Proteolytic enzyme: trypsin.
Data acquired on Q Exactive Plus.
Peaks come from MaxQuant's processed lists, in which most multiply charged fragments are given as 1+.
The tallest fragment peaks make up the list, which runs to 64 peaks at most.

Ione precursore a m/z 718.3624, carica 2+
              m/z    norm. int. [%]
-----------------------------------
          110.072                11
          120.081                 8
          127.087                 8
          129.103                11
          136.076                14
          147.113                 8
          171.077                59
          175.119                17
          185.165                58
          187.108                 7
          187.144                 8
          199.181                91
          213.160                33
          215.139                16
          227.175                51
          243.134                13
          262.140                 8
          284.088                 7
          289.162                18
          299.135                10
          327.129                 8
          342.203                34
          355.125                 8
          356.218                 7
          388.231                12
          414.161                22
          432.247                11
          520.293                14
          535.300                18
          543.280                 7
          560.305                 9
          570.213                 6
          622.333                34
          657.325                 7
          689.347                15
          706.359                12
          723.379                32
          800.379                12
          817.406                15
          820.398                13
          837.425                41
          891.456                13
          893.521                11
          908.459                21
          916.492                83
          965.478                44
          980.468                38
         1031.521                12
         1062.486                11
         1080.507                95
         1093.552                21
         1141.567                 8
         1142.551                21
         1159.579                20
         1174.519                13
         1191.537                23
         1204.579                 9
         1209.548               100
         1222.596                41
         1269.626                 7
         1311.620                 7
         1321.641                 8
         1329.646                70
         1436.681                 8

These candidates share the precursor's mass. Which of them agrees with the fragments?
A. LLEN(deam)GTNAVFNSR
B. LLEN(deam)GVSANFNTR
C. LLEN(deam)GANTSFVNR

C, namely LLEN(deam)GANTSFVNR. Matches among the b and y ions: 8 for A, 7 for B and 13 for C.

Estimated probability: 0.99
Peak identities: 1209.548 [y11]; 1080.507 [y10]; 199.181 [a2]; 227.175 [b2]; 965.478 [y9]; 837.425 [y7]; 622.333 [y5]; 723.379 [y6]; 1191.537 [y11-H2O]; 908.459 [y8]; 535.300 [y4]; 289.162 [y2]; 175.119 [y1]; 215.139 [int. LE-CO]; 243.134 [int. LE]; 820.398 [y7-NH3]; 706.359 [y6-NH3]; 388.231 [y3]; 120.081 [imm(F)]; 356.218 [b3]